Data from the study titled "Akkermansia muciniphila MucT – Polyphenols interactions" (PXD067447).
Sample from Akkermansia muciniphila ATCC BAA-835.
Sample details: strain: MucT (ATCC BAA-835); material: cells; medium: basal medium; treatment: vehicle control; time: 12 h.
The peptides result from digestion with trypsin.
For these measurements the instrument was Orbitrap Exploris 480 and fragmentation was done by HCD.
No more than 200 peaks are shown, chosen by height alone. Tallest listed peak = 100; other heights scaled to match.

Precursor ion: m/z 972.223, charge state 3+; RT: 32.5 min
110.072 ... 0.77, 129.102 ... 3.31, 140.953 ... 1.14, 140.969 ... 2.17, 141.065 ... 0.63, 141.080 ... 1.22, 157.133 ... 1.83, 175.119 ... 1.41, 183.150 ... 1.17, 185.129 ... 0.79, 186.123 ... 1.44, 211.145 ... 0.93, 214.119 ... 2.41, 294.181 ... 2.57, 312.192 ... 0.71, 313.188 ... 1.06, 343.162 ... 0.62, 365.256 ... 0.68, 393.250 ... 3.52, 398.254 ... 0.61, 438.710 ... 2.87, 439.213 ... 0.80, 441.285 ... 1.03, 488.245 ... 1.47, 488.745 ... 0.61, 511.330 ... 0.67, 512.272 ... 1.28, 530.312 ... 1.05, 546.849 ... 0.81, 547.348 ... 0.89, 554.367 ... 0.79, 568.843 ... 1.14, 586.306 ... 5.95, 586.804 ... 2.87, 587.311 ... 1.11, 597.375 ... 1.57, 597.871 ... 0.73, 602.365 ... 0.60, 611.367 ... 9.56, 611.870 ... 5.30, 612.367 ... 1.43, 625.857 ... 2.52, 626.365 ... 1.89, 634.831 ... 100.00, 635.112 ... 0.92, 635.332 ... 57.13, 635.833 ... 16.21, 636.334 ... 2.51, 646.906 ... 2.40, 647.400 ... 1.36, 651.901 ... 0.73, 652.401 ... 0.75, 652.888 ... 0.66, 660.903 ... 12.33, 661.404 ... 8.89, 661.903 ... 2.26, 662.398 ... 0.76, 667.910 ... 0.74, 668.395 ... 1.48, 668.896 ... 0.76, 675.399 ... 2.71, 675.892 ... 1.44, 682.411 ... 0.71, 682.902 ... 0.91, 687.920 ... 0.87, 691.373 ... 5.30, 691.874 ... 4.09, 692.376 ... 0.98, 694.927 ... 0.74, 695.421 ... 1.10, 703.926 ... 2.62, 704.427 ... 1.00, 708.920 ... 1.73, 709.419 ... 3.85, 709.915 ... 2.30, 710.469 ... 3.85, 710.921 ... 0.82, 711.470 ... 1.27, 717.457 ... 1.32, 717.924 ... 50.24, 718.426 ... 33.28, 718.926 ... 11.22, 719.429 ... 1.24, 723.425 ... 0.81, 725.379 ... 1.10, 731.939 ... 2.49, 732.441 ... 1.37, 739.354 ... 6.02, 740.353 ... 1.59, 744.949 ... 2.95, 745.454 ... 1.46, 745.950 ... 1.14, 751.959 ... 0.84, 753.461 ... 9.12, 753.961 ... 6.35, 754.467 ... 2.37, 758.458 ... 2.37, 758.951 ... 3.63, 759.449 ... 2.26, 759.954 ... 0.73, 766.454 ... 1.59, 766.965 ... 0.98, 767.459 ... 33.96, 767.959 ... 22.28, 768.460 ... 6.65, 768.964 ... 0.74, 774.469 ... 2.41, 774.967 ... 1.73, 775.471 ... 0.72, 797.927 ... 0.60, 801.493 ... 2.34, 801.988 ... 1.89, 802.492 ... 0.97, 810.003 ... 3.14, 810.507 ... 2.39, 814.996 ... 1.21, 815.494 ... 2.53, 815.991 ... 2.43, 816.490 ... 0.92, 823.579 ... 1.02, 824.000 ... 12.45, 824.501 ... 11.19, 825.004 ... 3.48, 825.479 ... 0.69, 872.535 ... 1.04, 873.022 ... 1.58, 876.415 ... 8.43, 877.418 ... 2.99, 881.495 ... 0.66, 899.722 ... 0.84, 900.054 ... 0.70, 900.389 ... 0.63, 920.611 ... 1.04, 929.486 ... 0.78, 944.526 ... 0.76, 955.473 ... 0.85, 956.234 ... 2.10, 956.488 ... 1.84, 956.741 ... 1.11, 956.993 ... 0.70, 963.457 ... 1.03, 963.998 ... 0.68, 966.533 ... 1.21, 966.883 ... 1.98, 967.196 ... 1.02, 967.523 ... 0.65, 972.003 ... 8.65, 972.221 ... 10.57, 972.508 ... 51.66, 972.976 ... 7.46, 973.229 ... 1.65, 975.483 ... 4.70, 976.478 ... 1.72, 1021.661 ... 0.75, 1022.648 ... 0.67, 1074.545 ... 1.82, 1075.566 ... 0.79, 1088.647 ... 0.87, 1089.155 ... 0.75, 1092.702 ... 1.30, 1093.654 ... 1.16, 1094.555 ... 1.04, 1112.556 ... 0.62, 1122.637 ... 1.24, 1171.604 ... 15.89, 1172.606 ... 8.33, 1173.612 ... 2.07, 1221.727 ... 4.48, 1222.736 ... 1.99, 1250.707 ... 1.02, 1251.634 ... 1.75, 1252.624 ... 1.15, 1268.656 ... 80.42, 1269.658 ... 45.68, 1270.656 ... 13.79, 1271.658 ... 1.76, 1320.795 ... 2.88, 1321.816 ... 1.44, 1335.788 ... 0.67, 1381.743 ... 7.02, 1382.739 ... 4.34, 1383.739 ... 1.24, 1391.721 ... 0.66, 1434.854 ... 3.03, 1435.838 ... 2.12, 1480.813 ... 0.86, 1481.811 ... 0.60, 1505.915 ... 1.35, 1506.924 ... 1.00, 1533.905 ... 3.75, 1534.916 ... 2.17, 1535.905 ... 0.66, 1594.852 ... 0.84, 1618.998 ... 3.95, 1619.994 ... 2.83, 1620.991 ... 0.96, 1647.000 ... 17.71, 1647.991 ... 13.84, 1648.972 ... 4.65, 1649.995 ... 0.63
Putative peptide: ALKQLRPLTAEVNVLPPVVHGSAMFAR [firm, 99%]
Chemical formula: C132H220N38O34S | Backbone bonds with an ion: 18 of 26 | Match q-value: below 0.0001 | From protein: Polyribonucleotide nucleotidyltransferase (pnp, B2UNA9) | Location: 319-345 | Protein's organism: Akkermansia muciniphila | Measured neutral mass: 2913.647 Da | Stretches of unproven order: A1-L2, K3-Q4, P7-L8, G21-A26
Assigned peaks: 634.831 y12²⁺, 1268.656 y12, 635.332 y12²⁺ 13C, 717.924 b13²⁺, 1269.658 y12 13C, 767.459 b14²⁺, 718.426 b13²⁺ 13C, 767.959 b14²⁺ 13C, 1647.000 b15, 635.833 y12²⁺ 13C2, 1171.604 y11, 1647.991 b15 13C, 1270.656 y12 13C2, 824.000 b15²⁺, 660.903 b12²⁺, 718.926 b13²⁺ 13C2, 824.501 b15²⁺ 13C, 972.221 parent³⁺, 611.367 b11²⁺, 661.404 b12²⁺ 13C, 876.415 y8, 1172.606 y11 13C, 1381.743 y13, 768.460 b14²⁺ 13C2, 739.354 y7, 586.306 y11²⁺, 691.373 y13²⁺, 611.870 b11²⁺ 13C, 975.483 y9, 1221.727 b11, 1382.739 y13 13C, 691.874 y13²⁺ 13C, 1618.998 a15, 710.469 b6, 709.419 b13-NH3²⁺, 1533.905 b14, 758.951 b14-NH3²⁺, 393.250 internal PPVV, 825.004 b15²⁺ 13C2, 1434.854 b13, 877.418 y8 13C, 1320.795 b12, 586.804 y11²⁺ 13C, 438.710 y8²⁺, 1619.994 a15 13C, 294.181 internal PPV, 815.494 b15-NH3²⁺, 636.334 y12²⁺ 13C3, 815.991 b15-NH3²⁺ 13C, 214.119 internal VN, 758.458 b14-H2O²⁺, 709.915 b13-NH3²⁺ 13C, 759.449 b14-NH3²⁺ 13C, 661.903 b12²⁺ 13C2, 1534.916 b14 13C, 1173.612 y11 13C2, 1222.736 b11 13C, 157.133 a2, 1074.545 y10, 1271.658 y12 13C3, 1251.634 y12-NH3, 708.920 b13-H2O²⁺, 976.478 y9 13C, 740.353 y7 13C, 488.245 y9²⁺, 186.123 internal VN-CO, 612.367 b11²⁺ 13C2, 175.119 y1, 1505.915 a14, 512.272 internal PLTAE, 711.470 b6 13C, 719.429 b13²⁺ 13C3, 1383.739 y13 13C2, 966.533 parent-NH3³⁺, 814.996 b15-H2O²⁺, 183.150 internal PL-CO, 587.311 y11²⁺ 13C2, 313.188 internal VNV, 530.312 internal PPVVH, 872.535 b16²⁺, 920.611 b8, 441.285 b4, 1506.924 a14 13C, 692.376 y13²⁺ 13C2, 1620.991 a15 13C2, 211.145 internal PL, 816.490 b15-NH3²⁺ 13C2, 547.348 b10²⁺ 13C, 1088.647 b20²⁺, 1480.813 y14, 1594.852 y15, 546.849 b10²⁺, 439.213 y8²⁺ 13C, 185.129 b2, 554.367 b5, 110.072 imm H, 1021.661 b9, 1089.155 b20²⁺ 13C, 652.401 b12-H2O²⁺ 13C, 768.964 b14²⁺ 13C3, 759.954 b14-NH3²⁺ 13C2, 651.901 b12-H2O²⁺, 312.192 internal PLT, 511.330 b9²⁺, 343.162 internal EVN, 398.254 internal QLR, 488.745 y9²⁺ 13C, 797.927 y15²⁺, 602.365 b11-H2O²⁺, 1481.811 y14 13C